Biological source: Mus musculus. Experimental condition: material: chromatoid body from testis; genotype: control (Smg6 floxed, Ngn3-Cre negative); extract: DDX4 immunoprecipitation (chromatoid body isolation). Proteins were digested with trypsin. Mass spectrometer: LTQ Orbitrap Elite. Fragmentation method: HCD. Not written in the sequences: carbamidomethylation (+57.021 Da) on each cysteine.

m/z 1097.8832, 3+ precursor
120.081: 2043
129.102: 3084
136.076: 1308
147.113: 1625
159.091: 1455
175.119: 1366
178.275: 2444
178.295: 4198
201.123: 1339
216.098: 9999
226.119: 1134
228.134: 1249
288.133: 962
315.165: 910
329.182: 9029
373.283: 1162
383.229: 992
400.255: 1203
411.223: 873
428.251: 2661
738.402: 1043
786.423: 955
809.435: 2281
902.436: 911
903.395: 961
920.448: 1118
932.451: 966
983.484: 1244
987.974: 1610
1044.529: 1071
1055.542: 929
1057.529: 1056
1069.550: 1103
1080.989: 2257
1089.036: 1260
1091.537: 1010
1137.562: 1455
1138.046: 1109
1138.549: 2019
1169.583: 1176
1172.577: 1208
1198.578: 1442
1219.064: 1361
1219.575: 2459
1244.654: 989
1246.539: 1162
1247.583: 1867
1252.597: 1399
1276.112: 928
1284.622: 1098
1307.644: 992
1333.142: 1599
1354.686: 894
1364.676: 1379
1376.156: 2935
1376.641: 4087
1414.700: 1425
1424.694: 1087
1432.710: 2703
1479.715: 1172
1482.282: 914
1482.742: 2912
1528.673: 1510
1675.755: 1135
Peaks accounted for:
y1: 147.113
y3: 373.283
y6: 738.402
y7: 809.435
y10: 1169.583
y11: 1284.622
y13: 1528.673
y14: 1675.755
y15 2+: 902.436
y17 2+: 987.974
y18 2+: 1080.989
y19 2+: 1137.562
y20 2+: 1219.064
y23 2+: 1376.156
y24 2+: 1432.710
b2: 216.098
b3: 329.182
b4: 428.251
y1-H2O: 129.102
b4-NH3: 411.223
a4: 400.255
int(LS): 201.123
int(NL): 228.134
int(LSN): 315.165
imm(F): 120.081
imm(Y): 136.076
imm(W): 159.091
y20 2+ M+1: 1219.575
Candidates: {"TNLVLSNIYIWGNKFDEDTCVAYSDLIK": "secure, 99%"}
Mods: only the fixed ones
Elemental formula: C149H227N35O47S
Precursor mass error: +3.3 ppm
Matched intensity: 55%
Backbone bonds with an ion: 17 of 27
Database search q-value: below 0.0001
Protein match: Leucine-rich repeat-containing protein 34 (Lrrc34, Q9DAM1)
Residues: 328-355
Neutral mass: 3290.628 Da